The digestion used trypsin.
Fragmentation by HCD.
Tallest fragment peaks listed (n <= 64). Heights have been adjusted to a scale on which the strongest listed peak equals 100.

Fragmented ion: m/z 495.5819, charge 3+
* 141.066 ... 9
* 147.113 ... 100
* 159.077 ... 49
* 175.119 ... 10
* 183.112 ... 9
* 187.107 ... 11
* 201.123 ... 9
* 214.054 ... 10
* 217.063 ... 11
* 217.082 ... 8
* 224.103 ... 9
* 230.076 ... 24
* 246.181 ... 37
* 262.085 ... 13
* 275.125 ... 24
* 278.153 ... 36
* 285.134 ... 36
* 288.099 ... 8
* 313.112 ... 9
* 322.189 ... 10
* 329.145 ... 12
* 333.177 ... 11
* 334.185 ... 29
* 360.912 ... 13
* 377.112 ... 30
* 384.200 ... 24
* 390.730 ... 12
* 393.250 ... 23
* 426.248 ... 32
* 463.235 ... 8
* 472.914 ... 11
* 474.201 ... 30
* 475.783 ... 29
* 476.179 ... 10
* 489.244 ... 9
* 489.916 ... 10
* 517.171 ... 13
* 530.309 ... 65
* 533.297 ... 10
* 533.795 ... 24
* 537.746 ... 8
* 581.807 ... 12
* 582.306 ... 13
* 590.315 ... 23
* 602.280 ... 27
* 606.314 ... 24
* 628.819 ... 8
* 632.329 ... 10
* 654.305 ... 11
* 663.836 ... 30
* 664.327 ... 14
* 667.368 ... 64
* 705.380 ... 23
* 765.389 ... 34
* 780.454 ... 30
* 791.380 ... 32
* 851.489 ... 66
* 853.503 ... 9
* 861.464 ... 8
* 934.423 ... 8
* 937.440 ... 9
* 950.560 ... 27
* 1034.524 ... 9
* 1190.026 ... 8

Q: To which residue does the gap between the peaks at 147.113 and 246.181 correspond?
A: Between the peaks lies a gap of 99.068, matching valine (V), for which the residue mass is 99.068.

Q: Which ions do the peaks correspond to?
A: 141.066 = b2-H2O, 147.113 = y1, 159.077 = b2, 230.076 = int. ND, 246.181 = y2, 262.085 = int. M[Oxidation]N, 275.125 = int. HH, 285.134 = int. HF, 288.099 = b3-H2O, 322.189 = int. ALH, 329.145 = int. NDV, 334.185 = y5++, 377.112 = int. M[Oxidation]ND, 384.200 = int. HFV, 390.730 = y6++, 393.250 = y3, 426.248 = y7++, 475.783 = y8++, 476.179 = int. M[Oxidation]NDV, 517.171 = b5-H2O, 530.309 = y4, 533.297 = y9++, 537.746 = b10-H2O++, 581.807 = y10-NH3++, 582.306 = y10-NH3++ 13C, 590.315 = y10++, 663.836 = y11++, 667.368 = y5, 780.454 = y6, 851.489 = y7, 950.560 = y8

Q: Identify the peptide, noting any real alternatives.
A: GTM[Oxidation]NDVALHHFVK (99%)

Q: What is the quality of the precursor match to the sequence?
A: m/z calculated: 495.5820. Resulting error: -0.2 ppm.